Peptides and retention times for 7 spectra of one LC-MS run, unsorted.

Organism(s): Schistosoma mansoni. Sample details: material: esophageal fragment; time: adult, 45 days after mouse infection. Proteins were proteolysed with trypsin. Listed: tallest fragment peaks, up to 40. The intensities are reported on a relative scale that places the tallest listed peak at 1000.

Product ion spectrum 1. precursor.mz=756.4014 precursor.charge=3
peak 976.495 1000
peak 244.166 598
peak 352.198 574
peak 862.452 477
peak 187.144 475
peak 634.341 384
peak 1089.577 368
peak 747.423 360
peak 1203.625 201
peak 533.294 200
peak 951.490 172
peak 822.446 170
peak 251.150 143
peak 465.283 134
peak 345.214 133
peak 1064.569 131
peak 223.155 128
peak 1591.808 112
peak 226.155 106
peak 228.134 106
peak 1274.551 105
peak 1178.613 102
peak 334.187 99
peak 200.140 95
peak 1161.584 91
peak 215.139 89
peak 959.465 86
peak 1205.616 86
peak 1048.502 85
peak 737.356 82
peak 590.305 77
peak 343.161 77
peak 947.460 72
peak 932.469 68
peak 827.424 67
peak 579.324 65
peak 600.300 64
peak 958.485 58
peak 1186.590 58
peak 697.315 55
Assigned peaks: 187.144 is a(2), 200.140 is int. IN-CO, 215.139 is b(2), 223.155 is int. IH-CO, 226.155 is y(2)-H2O, 228.134 is int. IN, 244.166 is y(2), 251.150 is int. IH, 334.187 is b(3)-H2O, 343.161 is int. LND, 345.214 is y(3), 352.198 is b(3), 465.283 is b(4), 533.294 is y(5), 579.324 is b(5), 634.341 is y(6), 747.423 is y(7), 822.446 is b(7), 862.452 is y(8), 951.490 is b(8), 959.465 is y(9)-NH3, 976.495 is y(9), 1064.569 is b(9), 1089.577 is y(10), 1161.584 is b(10)-NH3, 1178.613 is b(10), 1186.590 is y(11)-NH3, 1203.625 is y(11)
Sequence: TIHINKDELNLNDLTSTTPK, 0.99
Eluted at 49.1 min

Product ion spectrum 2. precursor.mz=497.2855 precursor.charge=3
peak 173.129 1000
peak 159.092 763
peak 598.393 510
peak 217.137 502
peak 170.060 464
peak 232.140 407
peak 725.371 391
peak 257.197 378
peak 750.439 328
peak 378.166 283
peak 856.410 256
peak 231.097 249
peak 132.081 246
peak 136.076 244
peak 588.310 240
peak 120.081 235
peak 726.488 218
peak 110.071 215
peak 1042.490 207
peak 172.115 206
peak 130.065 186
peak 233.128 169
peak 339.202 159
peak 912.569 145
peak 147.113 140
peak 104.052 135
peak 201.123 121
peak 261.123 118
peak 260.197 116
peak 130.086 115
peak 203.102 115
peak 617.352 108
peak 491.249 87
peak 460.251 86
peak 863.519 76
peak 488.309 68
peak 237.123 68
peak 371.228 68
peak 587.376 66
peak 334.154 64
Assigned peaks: 120.081 is Imm-F, 130.086 is y(1)-NH3, 147.113 is y(1), 159.092 is Imm-W, 173.129 is a(2), 201.123 is b(2), 260.197 is y(2), 339.202 is int. PIQ, 371.228 is y(3)-NH3, 378.166 is int. TEF, 491.249 is int. LTEF, 598.393 is y(5), 726.488 is y(6), 912.569 is y(7)
Sequence: SLTEFWKPIQLK, 0.99
Eluted at 59.3 min

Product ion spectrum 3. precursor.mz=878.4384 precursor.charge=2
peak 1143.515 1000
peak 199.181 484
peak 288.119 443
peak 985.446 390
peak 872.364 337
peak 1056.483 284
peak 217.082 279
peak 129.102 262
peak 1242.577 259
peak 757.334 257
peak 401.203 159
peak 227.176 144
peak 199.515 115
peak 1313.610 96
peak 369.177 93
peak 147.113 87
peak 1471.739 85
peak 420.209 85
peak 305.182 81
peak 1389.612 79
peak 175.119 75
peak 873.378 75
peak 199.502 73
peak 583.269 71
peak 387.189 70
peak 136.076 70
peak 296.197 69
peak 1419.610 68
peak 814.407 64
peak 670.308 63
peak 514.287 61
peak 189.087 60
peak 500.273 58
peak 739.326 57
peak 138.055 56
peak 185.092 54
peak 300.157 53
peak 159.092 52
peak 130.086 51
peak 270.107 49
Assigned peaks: 129.102 is y(1)-H2O, 130.086 is y(1)-NH3, 136.076 is Imm-Y, 147.113 is y(1), 189.087 is int. SE-CO, 199.181 is a(2), 217.082 is int. SE, 227.176 is b(2), 270.107 is int. SEA-H2O, 288.119 is int. SEA, 296.197 is b(3)-H2O, 300.157 is int. EAV, 305.182 is y(3), 387.189 is int. SEAV, 401.203 is int. ISEA, 420.209 is y(4), 514.287 is b(5), 583.269 is y(5), 670.308 is y(6), 739.326 is y(7)-H2O, 757.334 is y(7), 872.364 is y(8), 985.446 is y(9), 1056.483 is y(10), 1143.515 is y(11), 1242.577 is y(12), 1313.610 is y(13)
Sequence: LISEAVSALDSSYDSAK, 0.99
Eluted at 57.2 min

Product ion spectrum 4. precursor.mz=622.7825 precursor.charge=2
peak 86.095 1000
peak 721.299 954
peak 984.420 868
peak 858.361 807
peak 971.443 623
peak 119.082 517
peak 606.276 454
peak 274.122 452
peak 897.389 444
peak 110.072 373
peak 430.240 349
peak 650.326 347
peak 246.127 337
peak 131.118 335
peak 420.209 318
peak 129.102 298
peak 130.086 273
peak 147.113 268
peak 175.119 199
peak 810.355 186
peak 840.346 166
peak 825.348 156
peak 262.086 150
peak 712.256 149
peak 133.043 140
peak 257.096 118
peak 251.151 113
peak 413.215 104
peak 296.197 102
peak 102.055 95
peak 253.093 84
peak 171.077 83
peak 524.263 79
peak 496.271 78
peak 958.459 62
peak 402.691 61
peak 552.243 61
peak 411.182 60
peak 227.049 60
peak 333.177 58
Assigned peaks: 86.095 is Imm-L/I, 102.055 is Imm-E, 110.072 is Imm-H, 129.102 is y(1)-H2O, 130.086 is y(1)-NH3, 133.043 is Imm-C(cam), 147.113 is y(1), 246.127 is a(2), 251.151 is int. LH, 253.093 is int. HD, 274.122 is b(2), 333.177 is y(3), 411.182 is int. C(cam)LH, 420.209 is y(4), 496.271 is a(4), 524.263 is b(4), 606.276 is y(6), 721.299 is y(7), 825.348 is b(7), 840.346 is y(8)-H2O, 858.361 is y(8), 971.443 is y(9)
Sequence: IC(cam)LHDGESGEK, 0.99
Likely co-fragmented peptide: TC(cam)SSC(cam)GYPSAR (2+, m/z 623.25): 175.119 is y(1), 262.086 is b(2), 430.240 is y(4), 650.326 is y(6), 810.355 is y(7), 897.389 is y(8), 984.420 is y(9)
Eluted at 20.6 min

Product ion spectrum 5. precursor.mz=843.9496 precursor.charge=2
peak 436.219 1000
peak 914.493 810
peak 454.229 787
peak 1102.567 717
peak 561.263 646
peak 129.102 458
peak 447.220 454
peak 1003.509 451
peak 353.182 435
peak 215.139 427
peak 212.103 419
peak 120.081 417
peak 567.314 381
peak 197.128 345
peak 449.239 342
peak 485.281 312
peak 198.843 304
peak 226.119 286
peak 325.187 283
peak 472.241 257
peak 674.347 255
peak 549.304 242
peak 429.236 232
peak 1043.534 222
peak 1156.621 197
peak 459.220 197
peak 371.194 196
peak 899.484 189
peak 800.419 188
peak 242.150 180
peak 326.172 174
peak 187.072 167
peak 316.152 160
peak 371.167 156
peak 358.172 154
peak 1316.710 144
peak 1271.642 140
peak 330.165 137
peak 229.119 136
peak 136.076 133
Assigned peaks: 187.072 is y(2)-NH3, 215.139 is a(2), 229.119 is int. DL, 242.150 is int. LQ, 316.152 is int. VTD, 330.165 is int. TDL, 353.182 is b(3)-H2O, 358.172 is int. NKD, 371.194 is b(3), 429.236 is int. IVTD, 447.220 is y(4), 454.229 is b(4)-H2O, 472.241 is b(4), 561.263 is y(5), 567.314 is b(5)-H2O, 674.347 is y(6), 1003.509 is y(9), 1102.567 is y(10), 1316.710 is y(12)
Sequence: ELQTIVTDLINKDQG, 0.99
Eluted at 65.8 min

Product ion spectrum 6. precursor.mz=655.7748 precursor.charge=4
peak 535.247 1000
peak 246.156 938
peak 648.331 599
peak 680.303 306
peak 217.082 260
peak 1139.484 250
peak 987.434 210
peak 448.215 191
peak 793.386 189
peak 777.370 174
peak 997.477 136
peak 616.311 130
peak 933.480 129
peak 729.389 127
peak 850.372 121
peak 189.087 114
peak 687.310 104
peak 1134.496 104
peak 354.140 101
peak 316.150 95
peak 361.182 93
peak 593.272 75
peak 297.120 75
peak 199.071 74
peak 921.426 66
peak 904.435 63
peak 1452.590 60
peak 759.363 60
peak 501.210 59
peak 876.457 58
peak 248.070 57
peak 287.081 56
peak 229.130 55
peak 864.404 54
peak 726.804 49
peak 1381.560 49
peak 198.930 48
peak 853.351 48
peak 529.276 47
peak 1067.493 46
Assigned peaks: 189.087 is a(2), 199.071 is b(2)-H2O, 217.082 is b(2), 229.130 is y(2)-NH3, 246.156 is y(2), 248.070 is int. SC(cam), 316.150 is b(3), 361.182 is y(3), 448.215 is y(4), 535.247 is y(5), 648.331 is y(6), 687.310 is b(6), 726.804 is b(12)++, 759.363 is y(7)-H2O, 777.370 is y(7), 850.372 is b(7), 864.404 is y(8), 921.426 is y(9), 987.434 is b(8), 1134.496 is b(9), 1381.560 is b(11), 1452.590 is b(12)
Sequence: SEVYHAYHFSC(cam)ASC(cam)GSELSSDAR, 0.99
Likely co-fragmented peptide: EGQGFISAAEM(ox)R (2+, m/z 656.31): 593.272 is y(5), 680.303 is y(6), 793.386 is y(7), 997.477 is y(9)
Eluted at 38.4 min

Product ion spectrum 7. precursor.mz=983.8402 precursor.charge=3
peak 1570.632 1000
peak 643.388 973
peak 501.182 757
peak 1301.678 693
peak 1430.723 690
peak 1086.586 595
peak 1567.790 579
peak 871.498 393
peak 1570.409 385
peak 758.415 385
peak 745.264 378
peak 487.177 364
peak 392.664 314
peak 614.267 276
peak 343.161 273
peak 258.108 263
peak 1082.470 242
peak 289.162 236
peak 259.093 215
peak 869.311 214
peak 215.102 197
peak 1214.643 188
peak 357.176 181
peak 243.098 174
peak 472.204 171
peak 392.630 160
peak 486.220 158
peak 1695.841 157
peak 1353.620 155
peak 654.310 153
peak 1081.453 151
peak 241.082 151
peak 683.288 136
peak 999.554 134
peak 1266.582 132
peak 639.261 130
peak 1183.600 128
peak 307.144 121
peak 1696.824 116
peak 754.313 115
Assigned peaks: 215.102 is b(2), 258.108 is int. QE, 289.162 is y(2), 343.161 is b(3), 357.176 is int. IDQ, 472.204 is b(4), 486.220 is int. DQEL, 643.388 is y(5), 654.310 is b(6)-H2O, 758.415 is y(6), 871.498 is y(7), 999.554 is y(8), 1086.586 is y(9), 1214.643 is y(10), 1301.678 is y(11), 1430.723 is y(12), 1567.790 is y(13), 1695.841 is y(14)
Sequence: VDQELSLIDQLQHESQSQLDQLINR, 0.99
Eluted at 77.0 min